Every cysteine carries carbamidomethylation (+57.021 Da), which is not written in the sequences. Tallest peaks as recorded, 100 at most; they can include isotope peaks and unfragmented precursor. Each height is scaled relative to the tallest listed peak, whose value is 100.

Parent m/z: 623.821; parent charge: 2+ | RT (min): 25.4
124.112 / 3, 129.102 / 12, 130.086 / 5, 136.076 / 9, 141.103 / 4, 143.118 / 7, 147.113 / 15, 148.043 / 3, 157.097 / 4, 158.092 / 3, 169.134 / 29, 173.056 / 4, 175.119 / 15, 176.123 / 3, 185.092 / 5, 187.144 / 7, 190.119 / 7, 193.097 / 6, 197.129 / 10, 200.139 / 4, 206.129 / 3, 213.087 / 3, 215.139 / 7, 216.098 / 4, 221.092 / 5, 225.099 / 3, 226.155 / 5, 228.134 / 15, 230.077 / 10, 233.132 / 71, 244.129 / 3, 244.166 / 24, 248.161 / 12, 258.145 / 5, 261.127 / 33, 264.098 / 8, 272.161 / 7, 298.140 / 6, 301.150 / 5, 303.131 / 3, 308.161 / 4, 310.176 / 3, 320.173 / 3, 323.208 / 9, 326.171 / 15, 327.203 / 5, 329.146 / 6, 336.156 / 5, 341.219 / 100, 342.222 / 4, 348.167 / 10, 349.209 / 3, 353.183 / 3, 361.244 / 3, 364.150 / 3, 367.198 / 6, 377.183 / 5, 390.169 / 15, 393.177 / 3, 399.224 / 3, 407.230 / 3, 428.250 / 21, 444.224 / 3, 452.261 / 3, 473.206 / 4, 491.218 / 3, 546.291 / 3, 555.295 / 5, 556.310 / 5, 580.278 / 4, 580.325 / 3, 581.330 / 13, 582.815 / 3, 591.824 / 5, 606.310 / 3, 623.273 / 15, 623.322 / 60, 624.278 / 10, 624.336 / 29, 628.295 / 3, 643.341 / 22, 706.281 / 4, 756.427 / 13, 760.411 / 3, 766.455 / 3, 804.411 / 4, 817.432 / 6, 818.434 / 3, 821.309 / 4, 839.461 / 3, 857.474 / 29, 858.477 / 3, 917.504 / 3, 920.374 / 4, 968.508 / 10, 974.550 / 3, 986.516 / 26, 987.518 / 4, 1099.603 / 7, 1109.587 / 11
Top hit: M(+15.99)LETLSQSPPK, 99%
Explained intensity: 53%
Backbone bonds with an ion: 10 of 10
Protein: Poly(rC)-binding protein 2 (PCBP2, Q15366)
Location: 166-176
Observed mass: 1245.627 Da
Fragment assignments: 147.113 [y1], 244.166 [y2], 341.219 [y3], 428.250 [y4], 556.310 [y5], 643.341 [y6], 756.427 [y7], 857.474 [y8], 986.516 [y9], 1099.603 [y10], 261.127 [b2], 390.169 [b3], 491.218 [b4], 129.102 [y1-H2O], 130.086 [y1-NH3], 226.155 [y2-H2O], 323.208 [y3-H2O], 839.461 [y8-H2O], 968.508 [y9-H2O], 197.129 [b2-CH4SO], 326.171 [b3-CH4SO], 473.206 [b4-H2O], 233.132 [a2], 591.824 [parent-CH4SO^2], 157.097 [internal-SP-CO], 185.092 [internal-SP], 187.144 [internal-TL-CO], 215.139 [internal-TL], 216.098 [internal-SQ], 303.131 [internal-SQS], 342.222 [y3 M+1], 858.477 [y8 M+1], 987.518 [y9 M+1]

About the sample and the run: The sample was taken from Homo sapiens. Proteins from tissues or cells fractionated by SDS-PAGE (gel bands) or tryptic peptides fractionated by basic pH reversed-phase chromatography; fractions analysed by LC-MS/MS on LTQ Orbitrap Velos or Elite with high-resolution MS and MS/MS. The sample: clinical group: histologically normal; time: adult; material: CD4+ T cells; extract: basic reversed-phase peptide fractionation; method: basic reversed-phase fractionation, LTQ Orbitrap Elite; fraction: 24. The fragmentation method was HCD.